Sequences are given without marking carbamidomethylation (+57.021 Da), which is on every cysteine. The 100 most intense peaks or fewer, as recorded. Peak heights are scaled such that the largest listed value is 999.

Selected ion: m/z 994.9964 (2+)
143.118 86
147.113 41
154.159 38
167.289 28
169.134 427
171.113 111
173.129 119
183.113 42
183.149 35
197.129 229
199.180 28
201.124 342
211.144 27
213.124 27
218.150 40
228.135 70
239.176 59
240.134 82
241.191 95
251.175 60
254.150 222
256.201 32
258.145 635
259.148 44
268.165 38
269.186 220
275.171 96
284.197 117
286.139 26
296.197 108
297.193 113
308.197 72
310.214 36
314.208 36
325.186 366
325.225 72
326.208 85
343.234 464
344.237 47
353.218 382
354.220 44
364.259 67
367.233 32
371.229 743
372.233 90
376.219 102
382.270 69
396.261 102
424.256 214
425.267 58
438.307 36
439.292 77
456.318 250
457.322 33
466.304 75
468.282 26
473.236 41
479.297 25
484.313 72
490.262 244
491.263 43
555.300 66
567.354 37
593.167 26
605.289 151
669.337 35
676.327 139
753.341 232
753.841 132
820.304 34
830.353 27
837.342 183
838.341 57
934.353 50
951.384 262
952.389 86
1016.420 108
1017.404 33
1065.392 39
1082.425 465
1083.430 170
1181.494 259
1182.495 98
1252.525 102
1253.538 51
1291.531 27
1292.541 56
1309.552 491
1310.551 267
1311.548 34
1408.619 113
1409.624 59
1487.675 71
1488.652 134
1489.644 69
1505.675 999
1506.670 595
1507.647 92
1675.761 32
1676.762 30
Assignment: ISLGLPVGAVMN(deam)CADNTGAK
Confidence: fair
Other possibilities: none in contention
Neutral mass: 1987.978 Da
Fragment matches: 1505.675 [y15+], 371.229 [b4+], 258.145 [y3-NH3+], 1506.670 [y15+ isotope], 1309.552 [y13+], 1082.425 [y10+], 343.234 [a4+], 169.134 [int(PV-CO)], 353.218 [b4-H2O+], 325.186 [int(PVGA)], 201.124 [b2+], 1310.551 [y13+ isotope], 951.384 [y9+], 1181.494 [y11+], 456.318 [a5+], 490.262 [y5+], 753.341 [y15++], 197.129 [int(PV)], 254.150 [int(PVG)], 424.256 [int(PVGAV)], 1083.430 [y10+ isotope], 605.289 [y6+], 676.327 [y7+], 1488.652 [y15-NH3+], 753.841 [y15++ isotope], 173.129 [a2+], 284.197 [int(LGL)], 1408.619 [y14+], 171.113 [int(LG)], 296.197 [b3-H2O+], 376.219 [y4+], 1252.525 [y12+], 1182.495 [y11+ isotope], 275.171 [y3+], 372.233 [b4+ isotope], 143.118 [int(LG-CO)], 952.389 [y9+ isotope], 466.304 [b5-H2O+], 484.313 [b5+], 1487.675 [y15-H2O+], 228.135 [int(VGA)], 1489.644 [y15-NH3+ isotope], 555.300 [int(PVGAVM)], 1409.624 [y14+ isotope], 1253.538 [y12+ isotope], 934.353 [y9-NH3+], 344.237 [a4+ isotope], 259.148 [y3-NH3+ isotope], 354.220 [b4-H2O+ isotope], 491.263 [y5+ isotope], 183.113 [b2-H2O+], 147.113 [y1+], 473.236 [y5-NH3+], 218.150 [y2+], 1065.392 [y10-NH3+], 268.165 [int(GLP)], 314.208 [b3+], 310.214 [int(LPV)], 183.149 [int(LP-CO)], 1311.548 [y13+ 2nd isotope], 457.322 [a5+ isotope], 367.233 [int(GLPV)], 211.144 [int(LP)], 1291.531 [y13-H2O+]

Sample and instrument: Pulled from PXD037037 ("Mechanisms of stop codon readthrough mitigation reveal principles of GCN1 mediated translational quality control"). The study's record names Caenorhabditis elegans and Homo sapiens. Proteins were digested with trypsin. How were the spectra acquired? On Q Exactive HF, using HCD.